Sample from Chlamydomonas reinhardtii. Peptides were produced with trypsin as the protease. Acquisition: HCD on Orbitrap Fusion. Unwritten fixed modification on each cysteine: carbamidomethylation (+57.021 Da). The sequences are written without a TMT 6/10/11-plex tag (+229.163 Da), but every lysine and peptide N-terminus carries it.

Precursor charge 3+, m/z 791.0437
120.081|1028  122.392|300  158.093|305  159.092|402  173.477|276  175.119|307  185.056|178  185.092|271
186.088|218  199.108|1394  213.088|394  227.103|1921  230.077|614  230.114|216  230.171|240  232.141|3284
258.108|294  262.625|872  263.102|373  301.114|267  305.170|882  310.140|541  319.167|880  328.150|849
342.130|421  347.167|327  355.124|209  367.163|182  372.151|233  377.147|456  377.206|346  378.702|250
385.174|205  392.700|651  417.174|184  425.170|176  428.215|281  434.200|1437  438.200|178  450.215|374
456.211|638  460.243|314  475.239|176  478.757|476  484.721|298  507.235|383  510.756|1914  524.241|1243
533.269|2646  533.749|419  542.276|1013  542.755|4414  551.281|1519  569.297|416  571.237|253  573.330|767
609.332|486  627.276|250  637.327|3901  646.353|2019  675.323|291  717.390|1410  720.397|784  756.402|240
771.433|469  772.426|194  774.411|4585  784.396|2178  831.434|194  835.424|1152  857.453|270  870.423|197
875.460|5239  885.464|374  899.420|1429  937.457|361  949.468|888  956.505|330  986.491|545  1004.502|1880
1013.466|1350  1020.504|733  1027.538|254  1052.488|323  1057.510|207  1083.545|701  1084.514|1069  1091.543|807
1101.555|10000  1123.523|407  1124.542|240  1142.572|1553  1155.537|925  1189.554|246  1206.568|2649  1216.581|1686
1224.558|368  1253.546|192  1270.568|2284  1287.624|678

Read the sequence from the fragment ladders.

Since the precursor at m/z 791.0437 has charge 3+, its neutral mass is 2370.109 Da.

Starting from water plus a proton (19.018), the y series reads from the C-terminus:
y1 175.119: +156.101 = R
y2 232.141: +57.022 = G
y3 347.167: +115.026 = D
y4 434.200: +87.033 = S
y5 533.269: +99.069 = V
y6 646.353: +113.084 = L/I
y7 717.390: +71.037 = A
y8 774.411: +57.021 = G
y9 875.460: +101.049 = T
y10 1004.502: +129.042 = E
y11 1101.555: +97.053 = P
y12 1216.581: +115.026 = D
y13 1287.624: +71.043 = A
From the last y ion to the whole peptide (MH+): 1083.49 = residues left unassigned

From a start of one proton (1.007), the b ions read from the N-terminal end:
b1 377.206: +376.199 = M(+15.99) with the terminal +229.16
b2 524.241: +147.035 = M(+15.99)
b3 637.327: +113.086 = L/I
b4 784.396: +147.069 = F
b5 899.420: +115.024 = D
b6 1013.466: +114.046 = N
b8 1155.537: +142.071 = tentatively A + A
b9 1270.568: +115.031 = D

From b 1013.466, y 1287.624 and the neutral mass: 71.03 = A

The matched sequence, M[+15.9949]M[+15.9949]LFDNAADPETGAIVSDGR, has a theoretical mass of 2370.103 Da. Note that the steps do not separate L from I.

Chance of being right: 99%
Assignments: 120.08 (imm(F)), 158.09 (y_1-NH3), 175.12 (y_1), 185.09 (DP-CO internal), 186.09 (NA internal), 199.11 (PE-CO internal), 213.09 (DP internal), 227.10 (PE internal), 230.08 (DN internal), 230.11 (TGA internal), 230.17 (cleaved tag), 232.14 (y_2), 258.11 (AAD internal), 263.10 (FD internal), 301.11 (DNA internal), 310.14 (PET-H2O internal), 328.15 (PET internal), 342.13 (DPE internal), 347.17 (y_3), 372.15 (DNAA internal), 377.15 (FDN internal), 377.21 (b_1), 378.70 (y_8-H2O++), 385.17 (PETG internal), 417.17 (y_4-NH3), 434.20 (y_4), 456.21 (PETGA internal), 460.24 (b_2-CH4SO), 524.24 (b_2), 533.27 (y_5), 542.28 (y_11-H2O++), 551.28 (y_11++), 569.30 (PETGAI internal), 573.33 (b_3-CH4SO), 609.33 (a_3), 637.33 (b_3), 646.35 (y_6), 717.39 (y_7), 720.40 (b_4-CH4SO), 756.40 (y_8-H2O), 774.41 (y_8), 784.40 (b_4), 835.42 (b_5-CH4SO), 857.45 (y_9-H2O), 875.46 (y_9), 899.42 (b_5), 949.47 (b_6-CH4SO), 986.49 (y_10-H2O), 1004.50 (y_10), 1013.47 (b_6), 1020.50 (b_7-CH4SO), 1083.55 (y_11-H2O), 1091.54 (b_8-CH4SO), 1101.56 (y_11), 1155.54 (b_8), 1206.57 (b_9-CH4SO), 1216.58 (y_12), 1253.55 (b_9-NH3), 1270.57 (b_9), 1287.62 (y_13)